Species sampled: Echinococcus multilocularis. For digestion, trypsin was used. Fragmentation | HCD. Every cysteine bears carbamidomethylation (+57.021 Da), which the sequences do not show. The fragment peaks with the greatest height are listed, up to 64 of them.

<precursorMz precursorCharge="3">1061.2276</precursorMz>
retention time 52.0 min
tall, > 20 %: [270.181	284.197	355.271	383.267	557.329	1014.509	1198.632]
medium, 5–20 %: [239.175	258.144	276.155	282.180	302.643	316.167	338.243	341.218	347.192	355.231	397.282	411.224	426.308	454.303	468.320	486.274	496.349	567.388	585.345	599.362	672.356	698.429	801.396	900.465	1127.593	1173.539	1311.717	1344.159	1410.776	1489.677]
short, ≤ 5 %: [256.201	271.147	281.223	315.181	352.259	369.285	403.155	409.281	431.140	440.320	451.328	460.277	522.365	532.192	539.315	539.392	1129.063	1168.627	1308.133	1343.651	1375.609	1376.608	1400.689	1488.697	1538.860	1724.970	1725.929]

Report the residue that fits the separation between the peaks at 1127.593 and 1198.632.
The gap comes to 71.039. The residue that fits is alanine (A), residue mass 71.037.

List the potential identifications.
VLGILAMIDEGETDWKVIAINVEDPLAEK
Est. probability: 0.99

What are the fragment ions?
258.144 [y2-H2O]; 270.181 [b3]; 276.155 [y2]; 282.180 [internal-PLA]; 284.197 [internal-LGI]; 315.181 [internal-WK]; 316.167 [internal-LAM]; 347.192 [y3]; 355.231 [internal-GILA]; 355.271 [a4]; 383.267 [b4]; 397.282 [internal-LGIL]; 411.224 [internal-PLAE]; 431.140 [internal-DEGE]; 460.277 [y4]; 496.349 [b5]; 539.315 [y5-H2O]; 539.392 [a6]; 557.329 [y5]; 567.388 [b6]; 672.356 [y6]; 698.429 [b7]; 801.396 [y7]; 900.465 [y8]; 1014.509 [y9]; 1127.593 [y10]; 1198.632 [y11]; 1308.133 [y23++]; 1311.717 [y12]; 1343.651 [y24++]; 1344.159 [y24++ isotope]; 1410.776 [y13]; 1538.860 [y14]; 1724.970 [y15]